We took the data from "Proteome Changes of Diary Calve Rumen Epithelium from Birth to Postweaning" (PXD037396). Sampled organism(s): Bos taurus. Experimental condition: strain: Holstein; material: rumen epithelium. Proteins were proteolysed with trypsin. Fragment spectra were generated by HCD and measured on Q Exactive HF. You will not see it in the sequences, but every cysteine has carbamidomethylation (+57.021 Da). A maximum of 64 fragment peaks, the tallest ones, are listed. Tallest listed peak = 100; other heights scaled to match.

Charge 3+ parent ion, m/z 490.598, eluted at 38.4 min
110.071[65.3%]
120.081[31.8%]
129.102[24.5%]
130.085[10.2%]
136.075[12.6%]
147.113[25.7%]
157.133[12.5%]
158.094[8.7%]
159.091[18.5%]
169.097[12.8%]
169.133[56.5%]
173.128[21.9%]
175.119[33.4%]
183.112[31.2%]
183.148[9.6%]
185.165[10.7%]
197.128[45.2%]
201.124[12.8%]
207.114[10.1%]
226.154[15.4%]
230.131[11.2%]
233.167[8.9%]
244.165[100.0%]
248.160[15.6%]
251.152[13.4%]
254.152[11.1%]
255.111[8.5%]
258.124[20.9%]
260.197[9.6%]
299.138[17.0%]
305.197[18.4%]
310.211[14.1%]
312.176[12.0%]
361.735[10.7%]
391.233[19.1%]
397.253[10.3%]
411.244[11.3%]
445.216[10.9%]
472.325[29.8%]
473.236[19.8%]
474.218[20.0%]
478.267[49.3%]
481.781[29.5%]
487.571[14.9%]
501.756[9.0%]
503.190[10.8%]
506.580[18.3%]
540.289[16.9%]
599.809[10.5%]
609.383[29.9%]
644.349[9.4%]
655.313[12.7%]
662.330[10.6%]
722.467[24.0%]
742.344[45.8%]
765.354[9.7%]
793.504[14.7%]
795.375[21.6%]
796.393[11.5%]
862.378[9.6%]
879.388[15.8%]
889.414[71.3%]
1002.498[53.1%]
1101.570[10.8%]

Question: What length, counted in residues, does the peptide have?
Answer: Its length is 13 residues.

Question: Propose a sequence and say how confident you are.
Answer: LSAPVIFSDEVHR (confidence 99%)

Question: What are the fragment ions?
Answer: {"a(3)+": 244.17, "y(7)+": 889.41, "immonium H": 110.07, "internal-PV-CO": 169.13, "y(8)+": 1002.50, "y(6)+": 742.34, "internal-PV": 197.13, "y(1)+": 175.12, "immonium F": 120.08, "b(2)-H2O+": 183.11, "a(2)+": 173.13, "y(4)+": 540.29, "internal-PVI": 310.21, "b(2)+": 201.12, "internal-AP": 169.10, "y(5)+": 655.31, "y(2)+": 312.18, "y(3)+": 411.24, "b(3)-H2O+": 254.15, "y(7)++": 445.22, "y(9)+": 1101.57, "y(10)++": 599.81, "y(8)++": 501.76, "y(1)-NH3+": 158.09}

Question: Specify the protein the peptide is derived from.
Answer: Transmembrane protease serine (LOC518437, E1BJM8), residues 278 to 290.

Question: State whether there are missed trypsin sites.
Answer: Count: 0.

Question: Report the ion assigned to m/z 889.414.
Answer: That peak, m/z 889.414, is y(7)+: the last 7 residues (FSDEVHR), charge 1+.

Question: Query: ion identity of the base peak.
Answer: The peak at m/z 244.165 is the ion a(3)+, which here means the first 3 residues (LSA), charge 1+, minus CO.